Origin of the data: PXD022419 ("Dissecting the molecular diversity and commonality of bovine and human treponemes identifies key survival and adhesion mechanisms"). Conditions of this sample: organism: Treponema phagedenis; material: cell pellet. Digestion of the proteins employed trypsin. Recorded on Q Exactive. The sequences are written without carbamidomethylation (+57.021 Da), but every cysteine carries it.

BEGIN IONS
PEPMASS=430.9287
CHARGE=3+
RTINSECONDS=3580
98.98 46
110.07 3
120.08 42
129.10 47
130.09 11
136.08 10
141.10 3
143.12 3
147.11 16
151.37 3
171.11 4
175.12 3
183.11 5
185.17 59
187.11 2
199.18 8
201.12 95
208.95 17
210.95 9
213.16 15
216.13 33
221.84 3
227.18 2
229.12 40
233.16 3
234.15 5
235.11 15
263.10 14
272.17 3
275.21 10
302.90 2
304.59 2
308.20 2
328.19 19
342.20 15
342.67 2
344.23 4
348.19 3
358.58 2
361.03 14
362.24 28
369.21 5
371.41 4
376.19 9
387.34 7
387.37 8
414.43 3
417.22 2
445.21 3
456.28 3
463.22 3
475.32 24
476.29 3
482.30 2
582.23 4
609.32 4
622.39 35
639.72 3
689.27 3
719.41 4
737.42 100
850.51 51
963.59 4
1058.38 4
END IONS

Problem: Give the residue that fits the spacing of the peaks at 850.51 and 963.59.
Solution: The interval measures 113.08 and matches leucine or isoleucine (L/I), residue mass 113.08.

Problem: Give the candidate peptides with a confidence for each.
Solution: VIDLLN[+0.9840]FISKK - 99%

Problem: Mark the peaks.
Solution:
120.08  F immonium
129.10  y1-H2O
130.09  y1-NH3
147.11  y1
183.11  IS-H2O internal
185.17  a2
199.18  LL-CO internal
201.12  IS internal
213.16  b2
216.13  SK internal
227.18  LL internal
229.12  ID internal
235.11  N[+0.9840]F-CO internal
263.10  N[+0.9840]F internal
275.21  y2
328.19  b3
342.20  IDL internal
344.23  y3-H2O
348.19  FIS internal
362.24  y3
369.21  y6++
376.19  LN[+0.9840]F internal
463.22  N[+0.9840]FIS internal
475.32  y4
476.29  FISK internal
482.30  y8++
622.39  y5
719.41  y6-H2O
737.42  y6
850.51  y7
963.59  y8

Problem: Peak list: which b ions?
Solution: b2 and b3.